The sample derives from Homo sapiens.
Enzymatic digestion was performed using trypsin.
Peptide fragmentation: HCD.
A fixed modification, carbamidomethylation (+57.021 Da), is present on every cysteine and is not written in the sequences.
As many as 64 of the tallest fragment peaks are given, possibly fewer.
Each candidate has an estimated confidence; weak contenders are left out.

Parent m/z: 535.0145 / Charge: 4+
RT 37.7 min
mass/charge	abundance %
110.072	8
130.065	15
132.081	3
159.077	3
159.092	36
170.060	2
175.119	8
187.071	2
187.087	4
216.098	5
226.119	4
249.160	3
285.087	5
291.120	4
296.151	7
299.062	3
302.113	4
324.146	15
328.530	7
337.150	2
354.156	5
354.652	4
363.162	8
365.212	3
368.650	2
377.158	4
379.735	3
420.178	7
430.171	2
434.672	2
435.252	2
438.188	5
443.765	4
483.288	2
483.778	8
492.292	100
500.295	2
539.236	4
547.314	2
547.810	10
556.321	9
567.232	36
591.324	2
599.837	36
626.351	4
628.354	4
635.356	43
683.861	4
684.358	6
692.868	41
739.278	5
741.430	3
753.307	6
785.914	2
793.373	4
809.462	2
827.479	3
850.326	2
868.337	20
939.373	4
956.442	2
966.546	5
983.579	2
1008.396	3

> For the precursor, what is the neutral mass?
2136.029 Da, obtained as 4 × (m/z − 1.00728).

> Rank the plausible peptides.
* HWNEWDASQPQLQSVRR | very high

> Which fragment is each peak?
110.072 [imm H]; 159.077 [int. AS]; 159.092 [imm W]; 175.119 [y(1)]; 187.071 [int. DA]; 216.098 [int. SQ]; 226.119 [int. QP]; 296.151 [a(2)]; 302.113 [int. WD]; 324.146 [b(2)]; 328.530 [y(8) 3+]; 377.158 [b(5) 2+]; 379.735 [y(6) 2+]; 420.178 [b(3)-H2O]; 430.171 [int. WNE]; 434.672 [b(6) 2+]; 435.252 [y(7)-NH3 2+]; 438.188 [b(3)]; 443.765 [y(7) 2+]; 483.288 [y(8)-H2O 2+]; 483.778 [y(8)-NH3 2+]; 492.292 [y(8) 2+]; 500.295 [y(4)-NH3]; 539.236 [a(4)]; 547.314 [y(9)-H2O 2+]; 547.810 [y(9)-NH3 2+]; 556.321 [y(9) 2+]; 567.232 [b(4)]; 591.324 [y(10)-NH3 2+]; 599.837 [y(10) 2+]; 626.351 [y(11)-H2O 2+]; 628.354 [y(5)-NH3]; 635.356 [y(11) 2+]; 683.861 [y(12)-H2O 2+]; 684.358 [y(12)-NH3 2+]; 692.868 [y(12) 2+]; 741.430 [y(6)-NH3]; 753.307 [b(5)]; 785.914 [y(13) 2+]; 850.326 [b(6)-H2O]; 868.337 [b(6)]; 939.373 [b(7)]; 966.546 [y(8)-NH3]; 983.579 [y(8)]; 1008.396 [b(8)-H2O]

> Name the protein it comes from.
Beta-crystallin B3 (CRYBB3, P26998), residues 180 to 196.

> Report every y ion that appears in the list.
y1, y6, y7, y8, y9, y10, y11, y12 and y13.

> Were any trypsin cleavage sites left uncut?
1 (after R16).